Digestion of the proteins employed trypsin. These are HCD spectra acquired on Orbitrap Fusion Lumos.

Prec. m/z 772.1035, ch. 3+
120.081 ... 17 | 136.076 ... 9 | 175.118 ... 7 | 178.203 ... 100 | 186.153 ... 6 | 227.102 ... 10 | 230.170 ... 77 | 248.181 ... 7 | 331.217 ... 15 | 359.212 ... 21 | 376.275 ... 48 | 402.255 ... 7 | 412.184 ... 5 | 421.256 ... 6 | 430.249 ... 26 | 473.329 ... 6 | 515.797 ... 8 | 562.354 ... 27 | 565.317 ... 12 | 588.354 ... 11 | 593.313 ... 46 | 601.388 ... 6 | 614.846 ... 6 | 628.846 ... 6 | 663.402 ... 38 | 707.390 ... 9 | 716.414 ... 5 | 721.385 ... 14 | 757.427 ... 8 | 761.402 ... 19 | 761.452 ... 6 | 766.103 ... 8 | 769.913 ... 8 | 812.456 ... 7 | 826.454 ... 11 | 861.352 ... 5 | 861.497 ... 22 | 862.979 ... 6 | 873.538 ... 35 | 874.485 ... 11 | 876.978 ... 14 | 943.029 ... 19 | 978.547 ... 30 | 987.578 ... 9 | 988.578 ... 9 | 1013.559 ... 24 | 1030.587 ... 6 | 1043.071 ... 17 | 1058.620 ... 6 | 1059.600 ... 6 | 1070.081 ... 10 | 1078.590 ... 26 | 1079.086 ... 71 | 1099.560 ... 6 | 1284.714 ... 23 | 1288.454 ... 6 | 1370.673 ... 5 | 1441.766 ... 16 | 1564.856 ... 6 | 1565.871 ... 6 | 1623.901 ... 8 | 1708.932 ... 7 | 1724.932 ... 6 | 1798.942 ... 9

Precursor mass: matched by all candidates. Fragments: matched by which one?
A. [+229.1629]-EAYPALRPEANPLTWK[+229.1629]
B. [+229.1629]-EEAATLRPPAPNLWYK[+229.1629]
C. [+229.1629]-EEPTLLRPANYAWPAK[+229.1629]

[+229.1629]-EAYPALRPEANPLTWK[+229.1629], candidate A.

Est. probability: 0.99
Labelled peaks:
136.076 immonium Y
227.102 internal PE
230.170 whole tag
331.217 a1
359.212 b1
376.275 y1
402.255 a2
412.184 internal PEAN
430.249 b2
515.797 b7(2+)
562.354 y2
565.317 a3
593.313 b3
628.846 b9(2+)
663.402 y3
721.385 b11(2+)
761.402 b5
766.103 precursor-H2O(3+)
769.913 b12(2+)
826.454 b13(2+)
861.497 y13(2+)
873.538 y5
874.485 b6
876.978 b14(2+)
943.029 y14(2+)
978.547 y15(2+)
987.578 y6
988.578 y6 iso1
1013.559 b7-NH3
1030.587 b7
1058.620 y7
1284.714 y9
1441.766 b11